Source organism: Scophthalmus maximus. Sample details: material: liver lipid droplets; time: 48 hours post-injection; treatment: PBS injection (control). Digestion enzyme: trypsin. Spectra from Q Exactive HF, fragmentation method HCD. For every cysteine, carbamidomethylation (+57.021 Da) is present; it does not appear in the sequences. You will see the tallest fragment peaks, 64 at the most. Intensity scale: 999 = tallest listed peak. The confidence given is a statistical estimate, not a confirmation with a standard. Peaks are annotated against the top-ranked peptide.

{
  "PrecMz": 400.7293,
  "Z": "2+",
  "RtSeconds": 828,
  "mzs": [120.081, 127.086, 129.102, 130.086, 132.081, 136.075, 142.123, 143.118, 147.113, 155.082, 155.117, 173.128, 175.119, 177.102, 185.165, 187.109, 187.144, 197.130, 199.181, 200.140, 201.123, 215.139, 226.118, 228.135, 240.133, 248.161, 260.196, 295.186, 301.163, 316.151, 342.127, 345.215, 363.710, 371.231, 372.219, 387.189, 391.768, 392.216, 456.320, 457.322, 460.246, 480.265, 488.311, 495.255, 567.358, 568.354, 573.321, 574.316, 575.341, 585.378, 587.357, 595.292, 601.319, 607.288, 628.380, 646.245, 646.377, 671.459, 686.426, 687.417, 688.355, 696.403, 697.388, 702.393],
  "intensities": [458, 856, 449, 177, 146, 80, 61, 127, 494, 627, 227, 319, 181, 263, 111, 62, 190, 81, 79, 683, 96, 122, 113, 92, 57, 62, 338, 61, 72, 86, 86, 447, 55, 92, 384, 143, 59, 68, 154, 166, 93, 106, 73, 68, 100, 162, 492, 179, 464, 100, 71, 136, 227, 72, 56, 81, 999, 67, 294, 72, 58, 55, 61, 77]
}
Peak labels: 147.113: y1, 260.196: y2, 488.311: y4, 575.341: y5, 646.377: y6, 372.219: y7++, 155.082: b2, 226.118: b3, 129.102: y1-H2O, 130.086: y1-NH3, 371.231: y3-H2O, 127.086: a2, 392.216: p-NH3++, 316.151: internal SVE, 387.189: internal ASVE
Top hit: GPASVELK 99%
Explained intensity: 43%; Cleavages seen: 6 of 7; Precursor neutral mass: 799.444 Da; Residues the ladder does not order: V5-E6